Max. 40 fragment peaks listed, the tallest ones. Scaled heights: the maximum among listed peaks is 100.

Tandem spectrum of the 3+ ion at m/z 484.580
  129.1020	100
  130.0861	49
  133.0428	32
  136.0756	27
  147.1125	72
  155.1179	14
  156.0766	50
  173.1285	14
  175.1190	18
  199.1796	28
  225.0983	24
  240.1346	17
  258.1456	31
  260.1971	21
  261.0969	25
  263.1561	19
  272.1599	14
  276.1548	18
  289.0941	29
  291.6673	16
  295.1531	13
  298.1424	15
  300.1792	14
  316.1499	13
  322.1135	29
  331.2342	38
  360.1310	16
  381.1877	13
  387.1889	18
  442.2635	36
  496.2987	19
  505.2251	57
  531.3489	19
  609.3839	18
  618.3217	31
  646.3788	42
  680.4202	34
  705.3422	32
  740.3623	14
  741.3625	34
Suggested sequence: KLAEM[+15.9949]GC[+57.0215]DSIAIK (prob. 0.99)
Theoretical neutral mass: 1450.7160 Da
Intensity explained: 42%
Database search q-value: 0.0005
Protein's organism: Legionella pneumophila
Order not fixed by the main ion series: K1-E4, G6-C7, S9-I10
Fragment assignments: 147.1125 [y1] | 260.1971 [y2] | 331.2342 [y3] | 531.3489 [y5] | 646.3788 [y6] | 442.2635 [b4] | 295.1531 [b5++] | 129.1020 [y1-H2O] | 130.0861 [y1-NH3] | 272.1599 [internal-SIA] | 316.1499 [internal-DSI] | 387.1889 [internal-DSIA] | 133.0428 [immonium C(cam)]

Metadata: Species in the dataset: Legionella pneumophila subsp. pneumophila and Legionella pneumophila subsp. pneumophila str. Philadelphia 1. Recorded for this sample: strain: Philadelphia 1 (ATCC 33152); extract: StrepXT affinity purification, SDS-PAGE gel band. Peptides were generated by digestion with trypsin. Acquisition instrument: Orbitrap Exploris 240.